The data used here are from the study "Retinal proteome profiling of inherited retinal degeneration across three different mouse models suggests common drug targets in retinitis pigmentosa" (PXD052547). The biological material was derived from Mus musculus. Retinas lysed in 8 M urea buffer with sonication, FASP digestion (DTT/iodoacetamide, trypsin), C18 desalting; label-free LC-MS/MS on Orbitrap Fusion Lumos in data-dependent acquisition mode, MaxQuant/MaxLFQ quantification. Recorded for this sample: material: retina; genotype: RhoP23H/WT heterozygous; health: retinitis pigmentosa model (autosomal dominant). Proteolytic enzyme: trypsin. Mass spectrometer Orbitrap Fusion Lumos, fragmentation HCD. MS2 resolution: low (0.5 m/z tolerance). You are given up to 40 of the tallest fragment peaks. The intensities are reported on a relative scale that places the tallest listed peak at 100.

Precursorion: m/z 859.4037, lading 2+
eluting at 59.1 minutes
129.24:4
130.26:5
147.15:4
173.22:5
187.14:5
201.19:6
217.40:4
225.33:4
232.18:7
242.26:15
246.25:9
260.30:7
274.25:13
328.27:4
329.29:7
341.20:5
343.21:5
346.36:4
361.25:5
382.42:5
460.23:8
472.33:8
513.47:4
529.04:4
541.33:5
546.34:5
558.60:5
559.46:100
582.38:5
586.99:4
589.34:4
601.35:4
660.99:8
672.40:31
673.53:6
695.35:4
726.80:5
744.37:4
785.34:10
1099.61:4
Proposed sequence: SWSEEQDALLPTEGR
Assignment confidence: very high
PTMs: none | Molecular formula: C73H112N20O28 | Calculated monoisotopic mass: 1716.7955 Da | Explained intensity: 54% | Cleavages seen: 6 of 14 | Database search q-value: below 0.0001 | From protein: Interphotoreceptor matrix proteoglycan 2 (Impg2, Q80XH2) | Location: 638-652
Peak assignments:
232.18 → y(2)
246.25 → a(2)
274.25 → b(2)
472.33 → b(4)-H2O
559.46 → y(5)
601.35 → b(5)-H2O
672.40 → y(6)
673.53 → y(6) 13C
785.34 → y(7)
1099.61 → y(10)